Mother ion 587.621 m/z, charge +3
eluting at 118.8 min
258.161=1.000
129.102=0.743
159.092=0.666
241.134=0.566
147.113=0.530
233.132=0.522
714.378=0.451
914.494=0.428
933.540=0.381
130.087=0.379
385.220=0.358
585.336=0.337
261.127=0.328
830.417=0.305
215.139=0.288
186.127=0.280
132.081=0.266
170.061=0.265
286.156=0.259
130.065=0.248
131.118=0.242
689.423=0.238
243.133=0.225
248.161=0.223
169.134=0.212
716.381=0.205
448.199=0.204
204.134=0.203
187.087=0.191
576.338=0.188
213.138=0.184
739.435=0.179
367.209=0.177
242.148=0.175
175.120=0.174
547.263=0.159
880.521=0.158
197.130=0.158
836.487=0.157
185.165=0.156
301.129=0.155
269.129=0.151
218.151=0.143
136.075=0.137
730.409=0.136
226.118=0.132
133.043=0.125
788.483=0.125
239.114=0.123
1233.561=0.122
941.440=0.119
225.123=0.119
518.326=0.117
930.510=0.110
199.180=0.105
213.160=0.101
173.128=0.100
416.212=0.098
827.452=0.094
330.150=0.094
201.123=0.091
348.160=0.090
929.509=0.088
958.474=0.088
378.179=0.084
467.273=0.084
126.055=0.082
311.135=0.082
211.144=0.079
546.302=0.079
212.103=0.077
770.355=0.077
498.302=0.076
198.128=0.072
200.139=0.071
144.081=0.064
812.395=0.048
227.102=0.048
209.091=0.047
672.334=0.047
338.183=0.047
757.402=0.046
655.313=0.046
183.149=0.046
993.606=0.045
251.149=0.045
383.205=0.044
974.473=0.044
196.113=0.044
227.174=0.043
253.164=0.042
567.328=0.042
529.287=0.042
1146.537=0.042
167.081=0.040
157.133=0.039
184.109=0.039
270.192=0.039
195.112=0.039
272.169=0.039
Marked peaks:
y(1)-H2O	129.102
y(1)-NH3	130.087
y(1)	147.113
y(3)-H2O^2+	184.109
y(2)	248.161
a(2)	258.161
b(2)-NH3	269.129
b(2)	286.156
int(SIH)	338.183
y(3)-H2O	367.209
y(3)	385.220
y(4)	498.302
y(5)-H2O	567.328
y(5)	585.336
b(6)-NH3	655.313
b(6)	672.334
y(6)	716.381
y(7)-H2O	812.395
y(7)	830.417
y(8)-NH3	941.440
y(8)	958.474
y(10)	1146.537
y(11)	1233.561
Peptide: (ac)-SRLESGMQNMSIHTK
Chance of being right: 0.99
Mods: acetylation on the N-terminus
Formula: C71H121N23O25S2
Share of listed intensity explained: 31%
Source protein: Keratin, type II cytoskeletal 8 (KRT8, P05787)
Species: Homo sapiens
Observed mass: 1759.841 Da
Order taken from the database: S1-R2, L3-E4

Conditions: Source organism: Homo sapiens. The sample: material: cell line; strain: OVCAR5. Precursor fragmentation: HCD.